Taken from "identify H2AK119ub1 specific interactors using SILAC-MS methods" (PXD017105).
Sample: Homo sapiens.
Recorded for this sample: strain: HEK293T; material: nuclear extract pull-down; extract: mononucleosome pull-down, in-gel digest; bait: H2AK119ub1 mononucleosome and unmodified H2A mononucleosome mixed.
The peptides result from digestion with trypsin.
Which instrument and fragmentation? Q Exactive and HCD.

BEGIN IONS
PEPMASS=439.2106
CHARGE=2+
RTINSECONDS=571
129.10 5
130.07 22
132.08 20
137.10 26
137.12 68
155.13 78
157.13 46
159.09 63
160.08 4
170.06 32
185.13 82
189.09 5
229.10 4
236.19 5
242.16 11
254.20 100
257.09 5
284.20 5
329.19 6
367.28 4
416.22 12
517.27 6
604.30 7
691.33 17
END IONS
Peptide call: WSSTSSSK[+8.0142] (99%)
PTMs: a heavy SILAC label on K8 | Chemical formula: C30[13C]6H56N8[15N]2O15 | Monoisotopic mass: 876.4069 Da | From protein: Double-strand break repair protein MRE11 (MRE11, P49959) | Residues: 666-673 | Measured neutral mass: 876.407 Da
Fragment matches:
137.12 y1-H2O
155.13 y1
159.09 W immonium
242.16 y2
329.19 y3
416.22 y4
517.27 y5
604.30 y6
691.33 y7